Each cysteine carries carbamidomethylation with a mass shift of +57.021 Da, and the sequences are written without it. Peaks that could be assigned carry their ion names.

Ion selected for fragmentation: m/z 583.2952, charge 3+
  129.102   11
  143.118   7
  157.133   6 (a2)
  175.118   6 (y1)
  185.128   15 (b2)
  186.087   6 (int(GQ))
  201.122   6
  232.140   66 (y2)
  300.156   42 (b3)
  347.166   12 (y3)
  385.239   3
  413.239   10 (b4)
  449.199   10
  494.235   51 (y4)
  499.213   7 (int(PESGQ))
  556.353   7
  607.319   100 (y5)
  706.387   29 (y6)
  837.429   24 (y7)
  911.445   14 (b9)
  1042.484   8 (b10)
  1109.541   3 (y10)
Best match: LADLPESGQMVLFDGR, 99%
Mods: none
Molecular formula: C76H122N20O25S
Explained intensity: 90%
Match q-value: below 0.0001
Protein match: DNA-directed RNA polymerase subunit beta (rpoB, Q88QP2)
Protein's organism: Pseudomonas putida
Precursor neutral mass: 1746.864 Da

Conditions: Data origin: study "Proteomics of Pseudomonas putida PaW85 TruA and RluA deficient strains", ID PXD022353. organism=Pseudomonas putida KT2440. The sample: strain: PaW85 (KT2440 isogenic); material: whole cells; genotype: truA deletion; medium: M9 glucose + casamino acids; time: mid-log phase. Protein cleavage by trypsin. The peptides were measured on LTQ Orbitrap XL.